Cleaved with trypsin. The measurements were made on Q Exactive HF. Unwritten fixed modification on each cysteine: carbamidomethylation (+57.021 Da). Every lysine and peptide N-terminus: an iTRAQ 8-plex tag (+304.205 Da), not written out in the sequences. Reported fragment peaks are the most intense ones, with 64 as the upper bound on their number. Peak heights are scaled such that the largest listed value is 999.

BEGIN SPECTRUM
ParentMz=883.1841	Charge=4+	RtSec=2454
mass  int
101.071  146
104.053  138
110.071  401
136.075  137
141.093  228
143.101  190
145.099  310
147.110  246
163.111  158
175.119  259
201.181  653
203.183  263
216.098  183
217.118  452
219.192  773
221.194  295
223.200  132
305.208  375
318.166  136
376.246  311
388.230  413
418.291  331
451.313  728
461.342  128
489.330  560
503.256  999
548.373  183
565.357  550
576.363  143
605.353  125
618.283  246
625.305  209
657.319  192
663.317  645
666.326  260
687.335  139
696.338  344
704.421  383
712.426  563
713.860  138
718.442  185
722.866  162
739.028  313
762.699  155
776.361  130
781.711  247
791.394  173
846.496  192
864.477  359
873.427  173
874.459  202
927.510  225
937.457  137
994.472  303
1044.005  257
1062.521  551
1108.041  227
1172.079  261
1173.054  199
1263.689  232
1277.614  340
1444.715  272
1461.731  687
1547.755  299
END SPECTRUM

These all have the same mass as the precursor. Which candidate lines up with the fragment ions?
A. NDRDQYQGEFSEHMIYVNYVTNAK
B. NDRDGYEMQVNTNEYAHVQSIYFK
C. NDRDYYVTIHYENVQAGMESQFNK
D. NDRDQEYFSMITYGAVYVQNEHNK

Option C. Ion types: b and y; matched: 1 for A, 1 for B, 19 for C and 3 for D.

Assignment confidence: almost certain
Ion assignments: immonium Q = 101.071 | immonium M = 104.053 | immonium H = 110.071 | immonium Y = 136.075 | y1 = 451.313 | y2 = 565.357 | b12 3+ = 625.305 | b8-H2O 2+ = 657.319 | b13 3+ = 663.317 | b8 2+ = 666.326 | b14 3+ = 696.338 | y3 = 712.426 | b9-H2O 2+ = 713.860 | b9 2+ = 722.866 | b15 3+ = 739.028 | b16 3+ = 762.699 | b17 3+ = 781.711 | b10 2+ = 791.394 | y5 = 927.510 | b12 2+ = 937.457 | b13 2+ = 994.472 | b14 2+ = 1044.005 | b15 2+ = 1108.041 | b17 2+ = 1172.079 | b9 = 1444.715